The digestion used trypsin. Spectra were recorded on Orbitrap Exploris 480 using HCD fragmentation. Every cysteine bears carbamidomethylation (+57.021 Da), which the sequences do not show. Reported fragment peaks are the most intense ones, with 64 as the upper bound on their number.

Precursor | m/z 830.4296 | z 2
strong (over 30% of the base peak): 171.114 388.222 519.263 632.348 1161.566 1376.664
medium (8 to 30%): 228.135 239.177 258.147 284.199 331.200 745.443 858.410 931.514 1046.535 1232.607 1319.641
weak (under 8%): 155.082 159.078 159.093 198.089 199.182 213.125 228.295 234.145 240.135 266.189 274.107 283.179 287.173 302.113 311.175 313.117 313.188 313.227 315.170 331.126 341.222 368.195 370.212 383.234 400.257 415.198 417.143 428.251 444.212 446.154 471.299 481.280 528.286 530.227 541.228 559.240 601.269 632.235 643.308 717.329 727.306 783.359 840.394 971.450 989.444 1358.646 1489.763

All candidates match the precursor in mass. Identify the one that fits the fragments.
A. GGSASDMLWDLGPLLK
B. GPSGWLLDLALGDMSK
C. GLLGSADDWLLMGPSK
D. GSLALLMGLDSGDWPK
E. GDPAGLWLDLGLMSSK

Final answer: C, GLLGSADDWLLMGPSK. Matching the b and y ions to the spectrum gives 0 for A, 2 for B, 15 for C, 1 for D and 1 for E.

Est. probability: 0.99
What each peak is: y2+ 234.145, y3+ 331.200, y4+ 388.222, y5+ 519.263, y6+ 632.348, y8+ 931.514, y9+ 1046.535, y10+ 1161.566, y11+ 1232.607, y12+ 1319.641, y13+ 1376.664, b2+ 171.114, b3+ 284.199, b4+ 341.222, b5+ 428.251, y3-H2O+ 313.188, y4-H2O+ 370.212, y13-H2O+ 1358.646, b3-H2O+ 266.189, b6-H2O+ 481.280, a4+ 313.227, a5+ 400.257, internal GP 155.082, internal SA 159.078, internal LGS-H2O 240.135, internal LGS 258.147, internal SAD 274.107, internal DW 302.113, internal GSAD 331.126, internal DWL 415.198, internal DDW 417.143, internal DWLL 528.286, internal DDWL 530.227, W immonium 159.093